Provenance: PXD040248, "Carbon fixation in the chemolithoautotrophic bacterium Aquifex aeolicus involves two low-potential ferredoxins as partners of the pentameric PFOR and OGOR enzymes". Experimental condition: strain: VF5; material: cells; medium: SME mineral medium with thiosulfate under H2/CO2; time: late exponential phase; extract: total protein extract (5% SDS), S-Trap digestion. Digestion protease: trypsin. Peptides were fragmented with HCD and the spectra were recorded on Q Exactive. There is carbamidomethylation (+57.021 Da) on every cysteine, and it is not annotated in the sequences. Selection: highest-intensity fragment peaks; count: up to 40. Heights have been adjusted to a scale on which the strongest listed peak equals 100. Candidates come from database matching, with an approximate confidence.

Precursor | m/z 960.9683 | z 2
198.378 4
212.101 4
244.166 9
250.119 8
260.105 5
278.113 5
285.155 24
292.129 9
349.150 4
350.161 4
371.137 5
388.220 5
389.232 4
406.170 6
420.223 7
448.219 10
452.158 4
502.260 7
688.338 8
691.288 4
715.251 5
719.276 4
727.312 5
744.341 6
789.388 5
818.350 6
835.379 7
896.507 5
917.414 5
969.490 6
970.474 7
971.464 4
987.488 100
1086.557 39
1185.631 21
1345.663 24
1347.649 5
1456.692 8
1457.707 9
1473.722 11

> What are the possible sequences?
VANYQCVVPTTWNGSPK
Estimated confidence: firm, 99%
Other candidates: nothing close

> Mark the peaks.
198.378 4 ?
212.101 4 ?
244.166 9 y2
250.119 8 int. NY-CO
260.105 5 int. CV
278.113 5 int. NY
285.155 24 b3
292.129 9 int. YQ
349.150 4 int. ANY
350.161 4 ?
371.137 5 ?
388.220 5 y4
389.232 4 ?
406.170 6 int. NYQ
420.223 7 a4
448.219 10 b4
452.158 4 int. YQC
502.260 7 y5
688.338 8 y6
691.288 4 ?
715.251 5 ?
719.276 4 b6-NH3
727.312 5 ?
744.341 6 ?
789.388 5 y7
818.350 6 b7-NH3
835.379 7 b7
896.507 5 ?
917.414 5 b8-NH3
969.490 6 y9-H2O
970.474 7 y9-NH3
971.464 4 ?
987.488 100 y9
1086.557 39 y10
1185.631 21 y11
1345.663 24 y12
1347.649 5 ?
1456.692 8 y13-NH3
1457.707 9 y13-NH3+i
1473.722 11 y13

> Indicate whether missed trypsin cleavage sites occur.
No missed cleavages.